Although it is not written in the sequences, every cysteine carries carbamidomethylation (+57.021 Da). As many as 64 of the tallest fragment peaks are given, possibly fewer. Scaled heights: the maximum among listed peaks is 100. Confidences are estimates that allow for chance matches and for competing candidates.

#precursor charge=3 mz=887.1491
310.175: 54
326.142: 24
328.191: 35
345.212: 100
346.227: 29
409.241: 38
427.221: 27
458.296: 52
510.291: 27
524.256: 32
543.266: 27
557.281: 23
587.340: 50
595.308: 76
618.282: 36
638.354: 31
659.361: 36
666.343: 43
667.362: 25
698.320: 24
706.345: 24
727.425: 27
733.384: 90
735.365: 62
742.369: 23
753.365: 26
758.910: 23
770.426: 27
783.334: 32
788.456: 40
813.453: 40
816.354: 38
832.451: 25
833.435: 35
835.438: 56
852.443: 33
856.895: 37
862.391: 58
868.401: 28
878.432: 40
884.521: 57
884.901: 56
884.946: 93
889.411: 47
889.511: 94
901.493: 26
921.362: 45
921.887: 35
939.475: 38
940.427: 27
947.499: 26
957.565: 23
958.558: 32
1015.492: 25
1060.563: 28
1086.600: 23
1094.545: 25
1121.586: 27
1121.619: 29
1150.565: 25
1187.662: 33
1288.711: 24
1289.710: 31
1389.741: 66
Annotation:
  345.212 y3
  458.296 y4
  587.340 y5
  957.565 y9
  1086.600 y10
  1187.662 y11
  1288.711 y12
  1389.741 y13
  328.191 b3
  770.426 y7-17
  310.175 b3-18
  409.241 b4-18
  595.308 b6-18
  666.343 b7-18
  753.365 b8-18
  852.443 b9-18
  939.475 b10-18
  1289.710 y12 iso1
Ranking:
  [Acetyl]-TALVDAASVSSLLTTTEAVVTEIPTK | 0.35
  another sequence or form | 0.65
Observed mass: 2658.425 Da

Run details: Sample organism: Arabidopsis thaliana. Sample conditions: extract: IgG bead affinity purification, in-gel tryptic digest. Peptides were produced with trypsin as the protease. The mass spectrometer used for acquisition was maXis.